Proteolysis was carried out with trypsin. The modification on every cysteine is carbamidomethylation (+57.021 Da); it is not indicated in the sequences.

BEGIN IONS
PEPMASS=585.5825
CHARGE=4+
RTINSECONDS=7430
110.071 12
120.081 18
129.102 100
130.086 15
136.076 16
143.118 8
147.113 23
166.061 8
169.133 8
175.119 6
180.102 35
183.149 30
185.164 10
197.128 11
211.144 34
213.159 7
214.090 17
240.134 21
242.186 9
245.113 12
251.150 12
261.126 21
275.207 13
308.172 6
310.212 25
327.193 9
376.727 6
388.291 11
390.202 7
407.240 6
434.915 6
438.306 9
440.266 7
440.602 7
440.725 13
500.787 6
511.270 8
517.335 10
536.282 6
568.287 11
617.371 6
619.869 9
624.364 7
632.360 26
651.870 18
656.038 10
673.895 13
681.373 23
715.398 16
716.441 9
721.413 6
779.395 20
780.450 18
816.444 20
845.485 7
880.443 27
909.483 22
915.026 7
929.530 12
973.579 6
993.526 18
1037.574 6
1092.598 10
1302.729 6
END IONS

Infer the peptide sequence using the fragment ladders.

Given a precursor m/z of 585.5825 and a charge of 4+, the neutral mass equals 2338.301 Da.

The y series is read from the C-terminus and starts from water plus a proton (19.018):
y1 147.113: +128.095 = K
y2 275.207: +128.094 = K
y3 388.291: +113.084 = L/I
y4 517.335: +129.044 = E
y5 632.360: +115.025 = D
y6 779.395: +147.035 = M(+15.99)
y7 880.443: +101.048 = T
y8 993.526: +113.083 = L/I
y9 1092.598: +99.072 = V
y11 1302.729: +210.131 = a gap that could be L/I + P
Subtracting the last y ion from MH+: 1036.58 = a gap, not read here

b-ion series, N-terminus onward, starting at 1.007 (a proton):
b2 261.126: +260.119 = a gap that could be L/I + M(+15.99), or P + Y
b4 511.270: +250.144 = a gap that could be H + L/I
b5 568.287: +57.017 = G
b6 681.373: +113.086 = L/I
b8 909.483: +228.110 = a gap that could be D + L/I, or E + V, or M + P
b9 1037.574: +128.091 = K

These singly charged ions give only part of the sequence: [260.119][250.144]GL[228.110]K[210.131]VLTM[Oxidation]DELKK. Read L as L or I.

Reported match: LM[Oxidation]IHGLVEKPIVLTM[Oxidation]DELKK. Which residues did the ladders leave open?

260.119 = LM[Oxidation] (calculated 260.119)
250.144 = IH (calculated 250.143)
228.110 = VE (calculated 228.111)
210.131 = PI (calculated 210.137)
The peptide's calculated mass is 2338.300 Da.

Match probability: 99%
Labelled peaks: y1 = 147.113, y2 = 275.207, y3 = 388.291, y4 = 517.335, y5 = 632.360, y6 = 779.395, y6++ = 390.202, y7 = 880.443, y7++ = 440.725, y8 = 993.526, y9 = 1092.598, y11 = 1302.729, y11++ = 651.870, y11+++ = 434.915, y16++ = 915.026, y17+++ = 656.038, b2 = 261.126, b4 = 511.270, b5 = 568.287, b6 = 681.373, b8 = 909.483, b9 = 1037.574, b11++ = 624.364, b12++ = 673.895, y1-H2O = 129.102, y1-NH3 = 130.086, y5-NH3++ = 308.172, y6-CH4SO = 715.398, y7-CH4SO = 816.444, y8-CH4SO = 929.530, y11-CH4SO++ = 619.869, b2-CH4SO = 197.128, b3-CH4SO = 310.212, b7-CH4SO = 716.441, b8-CH4SO = 845.485, b9-CH4SO = 973.579, internal PI-CO = 183.149, internal LV-CO = 185.164, internal PI = 211.144, internal LV = 213.159, internal LK = 242.186, internal IH = 251.150, internal HGLV = 407.240, internal KPIV = 438.306, immonium H = 110.071